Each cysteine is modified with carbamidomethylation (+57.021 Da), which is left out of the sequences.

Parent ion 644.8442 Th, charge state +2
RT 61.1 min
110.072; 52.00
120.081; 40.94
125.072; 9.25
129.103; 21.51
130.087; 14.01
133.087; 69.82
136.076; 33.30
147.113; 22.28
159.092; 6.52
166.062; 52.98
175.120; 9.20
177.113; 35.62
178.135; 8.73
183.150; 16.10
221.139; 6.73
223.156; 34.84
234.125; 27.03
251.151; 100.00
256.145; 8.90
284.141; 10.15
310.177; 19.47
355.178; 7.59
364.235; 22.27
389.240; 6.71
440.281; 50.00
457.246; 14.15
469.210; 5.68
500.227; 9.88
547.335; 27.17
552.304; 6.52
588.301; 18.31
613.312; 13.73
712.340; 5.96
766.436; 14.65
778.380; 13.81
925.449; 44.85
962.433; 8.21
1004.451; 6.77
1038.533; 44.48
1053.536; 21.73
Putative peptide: IHIFSSFFYK
Confidence: very high, 99%
PTMs: none | Calculated monoisotopic mass: 1287.6652 Da | Precursor mass error: +6.7 ppm | Cleavages seen: 7 of 9 | From protein: Sentrin-specific protease 6 (SENP6, Q9GZR1) | Residues: 707-716 | Protein's organism: Homo sapiens | Observed mass: 1287.674 Da | Order not shown by the fragments: S5-F7
Annotation:
110.072; 52.00 = imm H
120.081; 40.94 = imm F
125.072; 9.25 = unknown
129.103; 21.51 = y1-H2O
130.087; 14.01 = y1-NH3
133.087; 69.82 = unknown
136.076; 33.30 = imm Y
147.113; 22.28 = y1
159.092; 6.52 = unknown
166.062; 52.98 = unknown
175.120; 9.20 = unknown
177.113; 35.62 = unknown
178.135; 8.73 = unknown
183.150; 16.10 = unknown
221.139; 6.73 = unknown
223.156; 34.84 = a2
234.125; 27.03 = unknown
251.151; 100.00 = b2
256.145; 8.90 = unknown
284.141; 10.15 = unknown
310.177; 19.47 = y2
355.178; 7.59 = unknown
364.235; 22.27 = b3
389.240; 6.71 = unknown
440.281; 50.00 = unknown
457.246; 14.15 = y3
469.210; 5.68 = int FSSF
500.227; 9.88 = unknown
547.335; 27.17 = unknown
552.304; 6.52 = unknown
588.301; 18.31 = y9 2+
613.312; 13.73 = unknown
712.340; 5.96 = unknown
766.436; 14.65 = unknown
778.380; 13.81 = y6
925.449; 44.85 = y7
962.433; 8.21 = unknown
1004.451; 6.77 = unknown
1038.533; 44.48 = y8
1053.536; 21.73 = unknown

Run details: Sample species: Homo sapiens. Experimental condition: strain: HEK293; material: cells; fraction: 14. Protein digestion was performed with trypsin. The data were collected using HCD fragmentation.